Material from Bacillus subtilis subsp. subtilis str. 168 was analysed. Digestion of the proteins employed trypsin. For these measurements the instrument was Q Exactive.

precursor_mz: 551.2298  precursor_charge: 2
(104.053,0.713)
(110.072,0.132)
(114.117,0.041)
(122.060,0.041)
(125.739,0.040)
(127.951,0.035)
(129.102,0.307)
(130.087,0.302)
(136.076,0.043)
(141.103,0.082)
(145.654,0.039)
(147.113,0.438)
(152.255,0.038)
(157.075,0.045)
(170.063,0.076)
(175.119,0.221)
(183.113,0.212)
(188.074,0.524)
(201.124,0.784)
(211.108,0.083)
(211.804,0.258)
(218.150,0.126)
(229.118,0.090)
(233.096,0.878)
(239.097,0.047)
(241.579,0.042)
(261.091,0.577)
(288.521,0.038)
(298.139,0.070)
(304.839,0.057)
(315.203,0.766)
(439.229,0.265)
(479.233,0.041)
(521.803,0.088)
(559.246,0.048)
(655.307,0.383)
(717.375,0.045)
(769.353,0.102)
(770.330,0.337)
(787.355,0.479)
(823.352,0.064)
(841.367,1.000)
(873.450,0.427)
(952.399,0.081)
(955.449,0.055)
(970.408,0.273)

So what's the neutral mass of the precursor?
Subtract 1.00728 from the m/z and multiply the result by 2: 1100.445 Da.

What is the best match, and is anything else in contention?
#1 MEADTDTYR (99%)

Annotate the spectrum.
ion	m/z
immonium M	104.053
immonium Y	136.076
y1	175.119
a2	233.096
b2	261.091
y3	439.229
y5	655.307
y6	770.330
y7-H2O	823.352
y7	841.367
y8-H2O	952.399
y8	970.408

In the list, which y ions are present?
y1, y3, y5, y6, y7 and y8.